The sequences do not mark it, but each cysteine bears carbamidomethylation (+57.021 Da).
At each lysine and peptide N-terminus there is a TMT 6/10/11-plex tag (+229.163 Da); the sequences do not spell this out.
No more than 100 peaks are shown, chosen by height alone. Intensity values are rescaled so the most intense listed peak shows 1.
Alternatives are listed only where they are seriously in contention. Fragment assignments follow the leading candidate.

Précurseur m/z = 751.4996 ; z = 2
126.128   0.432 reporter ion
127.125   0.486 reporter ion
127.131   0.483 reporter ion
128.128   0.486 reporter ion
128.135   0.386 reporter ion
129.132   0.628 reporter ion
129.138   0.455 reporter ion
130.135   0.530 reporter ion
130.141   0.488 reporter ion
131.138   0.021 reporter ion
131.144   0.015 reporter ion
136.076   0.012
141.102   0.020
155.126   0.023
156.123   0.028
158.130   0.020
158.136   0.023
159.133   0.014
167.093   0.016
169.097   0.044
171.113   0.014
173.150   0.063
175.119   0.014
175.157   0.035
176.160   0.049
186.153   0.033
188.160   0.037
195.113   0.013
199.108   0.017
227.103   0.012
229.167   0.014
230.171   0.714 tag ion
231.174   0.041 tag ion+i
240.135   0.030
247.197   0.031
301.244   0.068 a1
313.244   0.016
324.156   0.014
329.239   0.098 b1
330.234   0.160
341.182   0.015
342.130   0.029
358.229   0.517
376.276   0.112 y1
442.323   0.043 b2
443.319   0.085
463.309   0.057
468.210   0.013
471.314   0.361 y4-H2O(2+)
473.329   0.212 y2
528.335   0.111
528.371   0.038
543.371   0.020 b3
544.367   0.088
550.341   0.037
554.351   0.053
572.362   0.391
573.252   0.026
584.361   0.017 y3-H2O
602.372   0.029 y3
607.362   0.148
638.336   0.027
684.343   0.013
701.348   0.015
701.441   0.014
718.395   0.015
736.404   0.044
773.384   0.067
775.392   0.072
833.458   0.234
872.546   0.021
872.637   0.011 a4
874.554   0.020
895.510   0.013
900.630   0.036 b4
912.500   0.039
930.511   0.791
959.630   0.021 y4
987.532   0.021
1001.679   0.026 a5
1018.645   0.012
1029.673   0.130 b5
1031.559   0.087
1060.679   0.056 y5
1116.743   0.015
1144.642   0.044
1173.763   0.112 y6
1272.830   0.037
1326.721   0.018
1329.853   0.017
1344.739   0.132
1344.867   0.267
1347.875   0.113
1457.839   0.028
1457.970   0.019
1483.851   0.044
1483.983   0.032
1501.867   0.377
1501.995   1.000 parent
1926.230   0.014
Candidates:
1) VLTKEPK (confidence 0.99)
Formula: C61[13C]12H127N12[15N]3O17
Calculated monoisotopic mass: 1500.9848 Da
Precursor error: -0.1 ppm
Cleavages seen: 6 of 6
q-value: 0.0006
Source protein: Cullin-3 (CUL3, Q13618)
Position in protein: 643-649
Precursor neutral mass: 1500.985 Da

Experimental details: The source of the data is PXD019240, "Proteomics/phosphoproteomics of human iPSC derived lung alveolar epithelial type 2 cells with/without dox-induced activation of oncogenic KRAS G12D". The sample comes from Homo sapiens. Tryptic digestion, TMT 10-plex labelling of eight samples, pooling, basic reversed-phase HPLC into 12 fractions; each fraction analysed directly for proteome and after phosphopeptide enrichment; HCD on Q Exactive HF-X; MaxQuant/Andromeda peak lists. Experimental condition: strain: iPSC line with NKX2-1 GFP and SFTPC tdTomato reporters; material: iPSC-derived alveolar epithelial type 2 cells; genotype: doxycycline-inducible KRAS G12D in AAVS1; extract: whole proteome; tmt mix: doxycycline vs vehicle. Digestion was done with trypsin. The experiment used Q Exactive HF-X as its mass spectrometer. The peak lists were processed by MaxQuant, which moves fragments of known charge to their 1+ m/z.